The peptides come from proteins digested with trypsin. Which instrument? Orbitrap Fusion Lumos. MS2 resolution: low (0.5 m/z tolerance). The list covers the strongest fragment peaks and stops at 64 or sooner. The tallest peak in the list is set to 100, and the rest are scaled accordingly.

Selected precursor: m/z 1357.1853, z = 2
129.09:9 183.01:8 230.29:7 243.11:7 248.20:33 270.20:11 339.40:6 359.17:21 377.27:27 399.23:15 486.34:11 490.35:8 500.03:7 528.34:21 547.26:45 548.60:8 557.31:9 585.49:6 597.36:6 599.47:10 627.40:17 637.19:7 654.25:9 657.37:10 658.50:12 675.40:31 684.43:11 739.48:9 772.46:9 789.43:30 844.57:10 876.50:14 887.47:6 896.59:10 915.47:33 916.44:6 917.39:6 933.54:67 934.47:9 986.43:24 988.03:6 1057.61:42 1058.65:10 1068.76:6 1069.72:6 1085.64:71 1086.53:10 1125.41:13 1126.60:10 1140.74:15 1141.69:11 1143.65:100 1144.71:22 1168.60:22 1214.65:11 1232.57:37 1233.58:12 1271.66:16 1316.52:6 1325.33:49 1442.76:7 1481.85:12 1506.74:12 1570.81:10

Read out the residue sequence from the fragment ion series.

For precursor m/z 1357.1853 and charge 2+: neutral mass 2712.356 Da.

y series | from C-terminus | start H2O + H+ (19.018):
y2 248.20: +229.18 = a gap that could be D + N, or K/Q + T
y3 377.27: +129.07 = E
y4 490.35: +113.08 = L/I
y5 547.26: +56.91 = G
y6 675.40: +128.14 = K/Q
y7 789.43: +114.03 = N
y8 876.50: +87.07 = S
y9 933.54: +57.04 = G
y11 1143.65: +210.11 = a gap that could be L/I + P
y12 1214.65: +71.00 = A
y13 1271.66: +57.01 = G
y15 1481.85: +210.19 = a gap that could be L/I + P
Beyond the last y ion, up to the whole peptide (MH+): 1231.51 = an unread stretch

The b ladder begins at 1.007 (a proton) and is read from the N-terminus:
b2 270.20: +269.19 = a gap that could be L/I + R
b3 399.23: +129.03 = E
b4 528.34: +129.11 = E
b5 627.40: +99.06 = V
b6 684.43: +57.03 = G
b7 844.57: +160.14 = C(+57.02)
b8 915.47: +70.90 = A
b9 986.43: +70.96 = A
b10 1085.64: +99.21 = V
b11 1232.57: +146.93 = perhaps F, or M(+15.99)
b13 1442.76: +210.19 = a gap that could be L/I + P
b(n) 1570.81: +128.05 = a gap that could be K/Q, or A + G

From these steps alone: [269.19 Da]EEVGC(cam)AAV[146.93 Da][210.19 Da]GA[210.11 Da]GSN(K/Q)GLE[229.18 Da]. L = Leu or Ile.

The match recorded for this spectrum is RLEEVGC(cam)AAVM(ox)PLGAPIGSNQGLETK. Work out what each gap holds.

269.19 Da is RL, whose residues add up to 269.185.
146.93 Da is M(ox), whose residues add up to 147.035.
210.19 Da is PL, whose residues add up to 210.137.
210.11 Da is PI, whose residues add up to 210.137.
229.18 Da is TK, whose residues add up to 229.143.
Calculated mass 2712.357 Da; observed 2712.356 Da.

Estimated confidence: 99%
Peak assignments:
y2 248.20
y3 377.27
y4 490.35
y5 547.26
y6 675.40
y7 789.43
y8 876.50
y9 933.54
y11 1143.65
y12 1214.65
y13 1271.66
y15 1481.85
b2 270.20
b3 399.23
b4 528.34
b5 627.40
b6 684.43
b7 844.57
b8 915.47
b9 986.43
b10 1085.64
b11 1232.57
b13 1442.76
b15 1570.81
y2-H2O 230.29
y3-H2O 359.17
y6-H2O 657.37
y7-NH3 772.46
a5 599.47
a8 887.47
a10 1057.61
a1 or y1-H2O 129.09
y9 isotope 934.47
b10 isotope 1086.53
y11 isotope 1144.71
b11 isotope 1233.58